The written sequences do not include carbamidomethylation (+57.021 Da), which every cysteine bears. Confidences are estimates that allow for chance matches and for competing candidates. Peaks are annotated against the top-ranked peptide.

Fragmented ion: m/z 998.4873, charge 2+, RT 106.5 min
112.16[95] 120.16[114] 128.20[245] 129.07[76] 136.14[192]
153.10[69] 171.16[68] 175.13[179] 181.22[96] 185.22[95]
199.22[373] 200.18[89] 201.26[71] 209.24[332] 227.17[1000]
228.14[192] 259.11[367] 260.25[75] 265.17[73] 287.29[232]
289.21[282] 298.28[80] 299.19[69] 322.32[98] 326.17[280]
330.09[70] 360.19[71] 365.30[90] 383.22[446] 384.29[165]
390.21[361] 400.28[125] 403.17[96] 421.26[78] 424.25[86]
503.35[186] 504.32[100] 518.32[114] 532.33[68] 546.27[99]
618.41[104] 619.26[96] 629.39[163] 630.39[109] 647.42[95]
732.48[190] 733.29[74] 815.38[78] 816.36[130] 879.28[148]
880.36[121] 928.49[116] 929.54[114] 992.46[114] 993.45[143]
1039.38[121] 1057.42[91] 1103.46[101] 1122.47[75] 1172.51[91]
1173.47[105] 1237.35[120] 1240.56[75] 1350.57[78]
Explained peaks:
- 175.13: y1 +R
- 289.21: y3 +GG
- 390.21: y4 +T
- 503.35: y5 +I
- 618.41: y6 +D
- 879.28: y8 +M(ox)N
- 992.46: y9 +L
- 227.17: b2 +(ac)-LA
- 326.17: b3 +V
- 383.22: b4 +G
- 546.27: b5 +Y
- 647.42: b6 +T
- 209.24: b2-H2O
- 365.30: b4-H2O
- 629.39: b6-H2O
- 128.20: a1
- 199.22: a2
- 298.28: a3
- 518.32: a5
- 1350.57: a12
- 732.48: a7 or y7
- 136.14: immonium Y
- 384.29: b4 13C
Proposed peptide: (ac)-LAVGYTLDELM(ox)NDITGGR
Confidence: 90%
Monoisotopic mass: 1994.9619 Da
Precursor mass error: -0.9 ppm
Bond coverage: 12 of 17
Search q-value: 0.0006
Order not fixed by the main ion series: L1-A2, L7-E9, M11-N12

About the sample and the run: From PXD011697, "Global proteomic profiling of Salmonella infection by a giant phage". Sample conditions: organism: Salmonella enterica serovar Typhimurium; material: cells; medium: M9CA medium with glucose. Enzyme used for proteolysis: trypsin. What were the spectra measured on? Orbitrap Fusion Lumos. Fragment tolerance: 0.5 m/z.